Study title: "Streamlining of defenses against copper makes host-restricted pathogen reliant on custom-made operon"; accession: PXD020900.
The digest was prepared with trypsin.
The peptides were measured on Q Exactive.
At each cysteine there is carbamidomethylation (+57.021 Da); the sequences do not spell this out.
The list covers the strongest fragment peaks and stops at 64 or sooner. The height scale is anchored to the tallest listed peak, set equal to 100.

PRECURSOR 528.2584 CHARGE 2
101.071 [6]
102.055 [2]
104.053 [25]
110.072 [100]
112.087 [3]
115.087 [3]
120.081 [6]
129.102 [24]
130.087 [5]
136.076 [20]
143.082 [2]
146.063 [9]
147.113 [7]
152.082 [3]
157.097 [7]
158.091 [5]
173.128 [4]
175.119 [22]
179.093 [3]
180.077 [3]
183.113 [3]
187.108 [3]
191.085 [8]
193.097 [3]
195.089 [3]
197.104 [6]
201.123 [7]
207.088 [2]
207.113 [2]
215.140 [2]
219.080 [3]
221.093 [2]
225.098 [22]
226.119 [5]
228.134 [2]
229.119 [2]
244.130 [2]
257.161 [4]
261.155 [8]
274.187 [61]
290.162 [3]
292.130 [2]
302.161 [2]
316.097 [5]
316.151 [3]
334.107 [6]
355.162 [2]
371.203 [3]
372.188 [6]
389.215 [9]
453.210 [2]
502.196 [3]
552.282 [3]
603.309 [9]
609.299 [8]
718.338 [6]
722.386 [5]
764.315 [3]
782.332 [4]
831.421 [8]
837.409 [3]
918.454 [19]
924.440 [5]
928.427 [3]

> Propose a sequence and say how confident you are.
HSIDVDDVR [almost certain]

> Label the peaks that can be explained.
Imm-H = 110.072, Imm-R-NH3 = 112.087, y1-NH3 = 158.091, internal SI-CO = 173.128, y1 = 175.119, internal SI-H2O = 183.113, a2 = 197.104, internal SI = 201.123, b2-H2O = 207.088, b2 = 225.098, internal ID = 229.119, y2-NH3 = 257.161, y2 = 274.187, y5²⁺ = 302.161, internal SID = 316.151, y3-H2O = 371.203, y3-NH3 = 372.188, y3 = 389.215, b4 = 453.210, b5 = 552.282, y5 = 603.309, y6 = 718.338, b7-H2O = 764.315, b7 = 782.332, y7 = 831.421, y8 = 918.454

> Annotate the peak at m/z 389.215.
The peak at m/z 389.215 comes from y3, that is, the last 3 residues (DVR), charge 1+.

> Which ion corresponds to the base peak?
The peak at m/z 110.072 is assigned to Imm-H, which represents the immonium ion of histidine.